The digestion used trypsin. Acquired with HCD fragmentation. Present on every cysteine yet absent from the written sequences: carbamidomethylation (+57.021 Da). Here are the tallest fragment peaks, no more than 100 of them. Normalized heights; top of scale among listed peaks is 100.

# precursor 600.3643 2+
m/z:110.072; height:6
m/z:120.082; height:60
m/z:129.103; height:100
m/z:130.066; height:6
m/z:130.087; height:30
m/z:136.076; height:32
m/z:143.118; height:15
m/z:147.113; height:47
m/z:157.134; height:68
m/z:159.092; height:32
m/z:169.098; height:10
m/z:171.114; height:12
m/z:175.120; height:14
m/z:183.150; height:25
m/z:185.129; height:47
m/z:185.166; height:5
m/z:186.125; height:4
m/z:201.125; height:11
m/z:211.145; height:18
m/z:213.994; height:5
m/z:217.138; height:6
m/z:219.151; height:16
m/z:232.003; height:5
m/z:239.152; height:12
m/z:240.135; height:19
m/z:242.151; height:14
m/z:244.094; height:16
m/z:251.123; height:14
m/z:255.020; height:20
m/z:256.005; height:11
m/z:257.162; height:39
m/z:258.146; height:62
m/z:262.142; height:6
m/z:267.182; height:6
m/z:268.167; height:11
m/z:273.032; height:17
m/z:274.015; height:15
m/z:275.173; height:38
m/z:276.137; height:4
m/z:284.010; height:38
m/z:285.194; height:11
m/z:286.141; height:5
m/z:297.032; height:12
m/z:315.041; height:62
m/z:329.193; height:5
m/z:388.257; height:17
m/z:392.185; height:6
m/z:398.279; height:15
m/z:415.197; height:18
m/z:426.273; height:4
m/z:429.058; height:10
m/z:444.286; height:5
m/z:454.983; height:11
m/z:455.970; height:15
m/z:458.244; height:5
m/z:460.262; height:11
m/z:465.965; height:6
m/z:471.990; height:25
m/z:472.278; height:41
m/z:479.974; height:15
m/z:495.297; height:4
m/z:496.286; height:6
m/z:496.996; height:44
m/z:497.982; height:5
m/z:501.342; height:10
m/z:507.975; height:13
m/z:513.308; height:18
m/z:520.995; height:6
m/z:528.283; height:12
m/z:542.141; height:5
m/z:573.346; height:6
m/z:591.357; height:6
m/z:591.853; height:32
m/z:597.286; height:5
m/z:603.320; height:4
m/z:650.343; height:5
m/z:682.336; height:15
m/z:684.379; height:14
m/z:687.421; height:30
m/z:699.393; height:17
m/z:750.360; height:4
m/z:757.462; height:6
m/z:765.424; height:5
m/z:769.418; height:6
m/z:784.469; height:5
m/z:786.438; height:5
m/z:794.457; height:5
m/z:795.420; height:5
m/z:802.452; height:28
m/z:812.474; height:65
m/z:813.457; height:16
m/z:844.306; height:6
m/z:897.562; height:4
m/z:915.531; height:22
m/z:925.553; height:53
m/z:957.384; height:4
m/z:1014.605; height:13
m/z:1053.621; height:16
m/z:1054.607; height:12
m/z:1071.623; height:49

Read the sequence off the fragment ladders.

In neutral form, the 2+ precursor at m/z 600.3643 has a mass of 1198.714 Da.

With water plus a proton (19.018) as the starting point, the y ladder from the C-terminus reads:
y1 147.113: +128.095 = K
y2 275.173: +128.060 = Q
y3 388.257: +113.084 = L/I
y4 501.342: +113.085 = L/I
y5 687.421: +186.079 = W
y6 802.452: +115.031 = D
y7 915.531: +113.079 = L/I
y8 1014.605: +99.074 = V
y9 1071.623: +57.018 = G
The last y ion falls 128.10 short of MH+, which corresponds to K

b series, read from the N-terminus, beginning at a proton (1.007):
b2 186.125: +185.118 = possibly G + K (order not shown)
b3 285.194: +99.069 = V
b4 398.279: +113.085 = L/I
b5 513.308: +115.029 = D
b6 699.393: +186.085 = W
b7 812.474: +113.081 = L/I
b8 925.553: +113.079 = L/I
b9 1053.621: +128.068 = Q
Last b -> MH+ - H2O (whole peptide): 128.09 = K

The sequence assigned to this spectrum is KGVLDWLIQK, and its computed mass is 1198.707 Da. The steps do not tell L from I, so the letters chosen there are not shown by the ladders.

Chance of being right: 0.99
Assignments:
129.103  y1-H2O
130.087  y1-NH3
147.113  y1
159.092  imm(W)
169.098  b2-NH3
186.125  b2
257.162  y2-H2O
258.146  y2-NH3
267.182  b3-H2O
268.167  b3-NH3
275.173  y2
285.194  b3
388.257  y3
398.279  b4
415.197  LDW internal
495.297  b5-H2O
496.286  b5-NH3
501.342  y4
513.308  b5
528.283  LDWL internal
591.357  parent-H2O++
591.853  parent-NH3++
687.421  y5
699.393  b6
794.457  b7-H2O
802.452  y6
812.474  b7
897.562  a8
915.531  y7
925.553  b8
1014.605  y8
1053.621  b9
1054.607  y9-NH3
1071.623  y9